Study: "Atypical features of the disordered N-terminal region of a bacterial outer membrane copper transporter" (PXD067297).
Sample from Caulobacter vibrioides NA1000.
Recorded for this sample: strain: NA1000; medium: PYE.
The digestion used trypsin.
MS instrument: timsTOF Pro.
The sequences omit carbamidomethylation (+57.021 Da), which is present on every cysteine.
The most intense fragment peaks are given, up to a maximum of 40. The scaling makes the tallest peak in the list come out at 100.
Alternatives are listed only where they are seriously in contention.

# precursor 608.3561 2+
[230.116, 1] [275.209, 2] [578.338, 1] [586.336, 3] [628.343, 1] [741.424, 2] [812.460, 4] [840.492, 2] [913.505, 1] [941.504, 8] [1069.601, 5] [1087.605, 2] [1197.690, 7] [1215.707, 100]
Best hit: TQLREIAEKK
ID confidence: 0.99
Chemical formula: C52H94N16O17
Precursor error: -0.5 ppm
Protein: Large ribosomal subunit protein uL11 (rplK, B8H0P4)
Location: 104-113
Taxon: Caulobacter vibrioides
Neutral mass: 1214.698 Da
Peaks accounted for:
1215.707: p
941.504: b8
1069.601: b9
812.460: b7
275.209: y2
741.424: b6
913.505: a8
628.343: b5
230.116: b2